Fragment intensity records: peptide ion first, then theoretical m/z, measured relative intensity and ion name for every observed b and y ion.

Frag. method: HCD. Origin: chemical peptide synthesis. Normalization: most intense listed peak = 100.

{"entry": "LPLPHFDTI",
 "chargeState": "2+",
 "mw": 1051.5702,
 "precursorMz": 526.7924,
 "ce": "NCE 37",
 "peaks": [[132.102, 31, "y1"], [211.144, 76, "b2"], [233.150, 35, "y2"], [324.228, 7, "b3"], [410.721, 2, "b7^2+"], [461.245, 3, "b8^2+"], [470.250, 8, "y8^2+"], [558.340, 4, "b5"], [632.304, 39, "y5"], [705.408, 1, "b6"], [729.357, 100, "y6"], [820.435, 5, "b7"], [842.441, 17, "y7"], [921.483, 3, "b8"], [939.493, 12, "y8"]]}

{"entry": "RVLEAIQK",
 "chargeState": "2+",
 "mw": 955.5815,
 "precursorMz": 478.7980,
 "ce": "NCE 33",
 "peaks": [[147.113, 28, "y1"], [249.655, 1, "b4^2+"], [256.177, 1, "b2"], [275.171, 12, "y2"], [285.174, 2, "b5^2+"], [369.261, 3, "b3"], [388.255, 2, "y3"], [459.293, 4, "y4"], [498.303, 30, "b4"], [569.341, 100, "b5"], [682.425, 81, "b6"], [701.419, 1, "y6"], [810.483, 26, "b7"]]}

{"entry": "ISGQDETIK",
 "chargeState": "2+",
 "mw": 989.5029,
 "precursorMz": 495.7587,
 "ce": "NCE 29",
 "peaks": [[147.113, 10, "y1"], [201.123, 22, "b2"], [258.145, 1, "b3"], [260.197, 3, "y2"], [361.245, 6, "y3"], [367.190, 2, "y6^2+"], [439.217, 3, "y8^2+"], [490.287, 6, "y4"], [605.314, 11, "y5"], [731.321, 1, "b7"], [733.373, 4, "y6"], [790.394, 58, "y7"], [877.426, 100, "y8"]]}